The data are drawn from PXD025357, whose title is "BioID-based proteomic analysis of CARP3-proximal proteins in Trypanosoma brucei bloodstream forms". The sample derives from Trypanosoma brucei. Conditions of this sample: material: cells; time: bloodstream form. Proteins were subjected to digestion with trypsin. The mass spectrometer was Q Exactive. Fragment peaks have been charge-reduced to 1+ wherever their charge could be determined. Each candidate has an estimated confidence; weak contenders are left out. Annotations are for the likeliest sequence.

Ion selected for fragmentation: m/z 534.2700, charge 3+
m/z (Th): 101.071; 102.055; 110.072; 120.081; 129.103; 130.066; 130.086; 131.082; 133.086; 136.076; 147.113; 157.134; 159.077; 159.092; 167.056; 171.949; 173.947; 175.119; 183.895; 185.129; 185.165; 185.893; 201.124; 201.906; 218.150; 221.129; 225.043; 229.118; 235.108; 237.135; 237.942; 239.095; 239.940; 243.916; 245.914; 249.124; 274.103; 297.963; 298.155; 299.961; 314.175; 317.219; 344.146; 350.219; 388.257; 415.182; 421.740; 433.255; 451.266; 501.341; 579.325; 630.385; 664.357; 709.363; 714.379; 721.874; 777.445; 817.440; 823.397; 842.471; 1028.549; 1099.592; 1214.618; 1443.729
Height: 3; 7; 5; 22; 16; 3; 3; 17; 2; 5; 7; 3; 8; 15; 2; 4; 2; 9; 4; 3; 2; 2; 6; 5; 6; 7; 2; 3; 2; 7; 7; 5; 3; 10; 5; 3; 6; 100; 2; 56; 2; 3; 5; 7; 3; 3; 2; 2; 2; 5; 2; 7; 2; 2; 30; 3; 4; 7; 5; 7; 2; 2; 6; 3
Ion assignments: 175.119 -> y1 +R, 714.379 -> y6, 842.471 -> y7 +K, 421.740 -> y7^2, 1028.549 -> y8 +W, 1099.592 -> y9 +A, 1214.618 -> y10 +D, 664.357 -> y11^2 +L, 721.874 -> y12^2 +D, 159.077 -> b2 +SA, 274.103 -> b3 +D, 131.082 -> a2, 344.146 -> int. DLD, 415.182 -> int. ADLD, 102.055 -> Imm-E, 159.092 -> Imm-W
Top hit: SADLDAWKPEEALR (secure, 99%)
Mods: none
Monoisotopic mass: 1599.7893 Da
Error: -0.7 ppm
Cleavages seen: 8 of 13
Protein match: ADP-ribosylation factor GTPase activating protein, putative (Tb09.244.2540, Q38CW4)
Measured neutral mass: 1599.788 Da
Order taken from the database: S1-A2, P9-L13